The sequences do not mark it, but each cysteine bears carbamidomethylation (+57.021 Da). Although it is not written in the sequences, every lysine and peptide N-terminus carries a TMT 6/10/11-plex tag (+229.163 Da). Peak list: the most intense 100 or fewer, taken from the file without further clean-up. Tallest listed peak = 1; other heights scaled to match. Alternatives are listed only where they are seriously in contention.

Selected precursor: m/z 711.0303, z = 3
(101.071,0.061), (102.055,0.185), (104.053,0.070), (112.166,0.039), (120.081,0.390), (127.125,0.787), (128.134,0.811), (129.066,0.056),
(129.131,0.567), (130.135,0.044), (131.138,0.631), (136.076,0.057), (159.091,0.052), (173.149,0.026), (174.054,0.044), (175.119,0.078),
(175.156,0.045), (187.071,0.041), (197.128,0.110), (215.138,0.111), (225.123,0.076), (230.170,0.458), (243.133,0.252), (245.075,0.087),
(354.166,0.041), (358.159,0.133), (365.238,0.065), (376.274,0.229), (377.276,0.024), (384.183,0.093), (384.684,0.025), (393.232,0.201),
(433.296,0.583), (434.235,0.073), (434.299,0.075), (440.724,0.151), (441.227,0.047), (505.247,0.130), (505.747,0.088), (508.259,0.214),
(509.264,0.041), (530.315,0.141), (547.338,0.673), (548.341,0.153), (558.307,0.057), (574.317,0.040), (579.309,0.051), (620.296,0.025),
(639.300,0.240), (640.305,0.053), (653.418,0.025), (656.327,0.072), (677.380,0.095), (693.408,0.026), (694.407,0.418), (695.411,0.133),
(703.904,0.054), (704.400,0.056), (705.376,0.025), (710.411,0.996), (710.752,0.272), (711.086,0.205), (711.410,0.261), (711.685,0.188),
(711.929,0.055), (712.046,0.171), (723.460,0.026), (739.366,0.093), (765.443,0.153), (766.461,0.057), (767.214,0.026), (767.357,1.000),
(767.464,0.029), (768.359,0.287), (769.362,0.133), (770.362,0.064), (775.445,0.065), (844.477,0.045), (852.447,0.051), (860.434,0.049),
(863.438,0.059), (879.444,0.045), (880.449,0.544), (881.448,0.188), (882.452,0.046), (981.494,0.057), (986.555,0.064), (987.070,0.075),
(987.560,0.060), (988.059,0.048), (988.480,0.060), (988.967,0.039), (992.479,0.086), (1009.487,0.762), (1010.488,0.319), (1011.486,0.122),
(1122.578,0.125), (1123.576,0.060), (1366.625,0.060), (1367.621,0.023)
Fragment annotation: imm(Q) at 101.071, imm(E) at 102.055, imm(M) at 104.053, imm(F) at 120.081, reporter ion at 127.125, reporter ion at 128.134, reporter ion at 129.131, reporter ion at 130.135, reporter ion at 131.138, imm(Y) at 136.076, int. DA at 187.071, int. IE-CO at 215.138, int. IE-H2O at 225.123, intact tag at 230.170, int. IE at 243.133, int. ED at 245.075, int. LED at 358.159, a1 at 365.238, y1 at 376.274, y1 M+1 at 377.276, b1 at 393.232, y2 at 433.296, y2 M+1 at 434.299, b2 at 508.259, b2 M+1 at 509.264, y3-NH3 at 530.315, y3 at 547.338, y3 M+1 at 548.341, b3 at 639.300, b3 M+1 at 640.305, y4-NH3 at 677.380, y4 at 694.407, y4 M+1 at 695.411, a4 at 739.366, y5 at 765.443, b4 at 767.357, b4 M+1 at 768.359, b4 M+2 at 769.362, b4 M+3 at 770.362, a5 at 852.447, y6-NH3 at 863.438, b5 at 880.449, b5 M+1 at 881.448, b5 M+2 at 882.452, a6 at 981.494, y7-NH3 at 992.479, b6 at 1009.487, b6 M+1 at 1010.488, b6 M+2 at 1011.486, b7 at 1122.578, b7 M+1 at 1123.576, b9 at 1366.625, b9 M+1 at 1367.621
Proposed peptides:
  YDMQIELEDAFNGK | 0.99
PTMs: only the fixed ones
Monoisotopic mass: 2130.0709 Da
Mass error: -0.9 ppm
Explained intensity: 74%
Protein's organism: Qipengyuania flava
Neutral mass: 2130.069 Da

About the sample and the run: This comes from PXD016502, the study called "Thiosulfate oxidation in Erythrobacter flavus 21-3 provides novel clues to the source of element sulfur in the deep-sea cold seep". Sample organism: Qipengyuania flava. Sample conditions: strain: 21-3; genome: CP032228; material: cells; genotype: wild type; medium: 2216E marine broth in artificial seawater. The protease here was trypsin. The fragmentation method was HCD, and the measurements were made on Q Exactive Plus.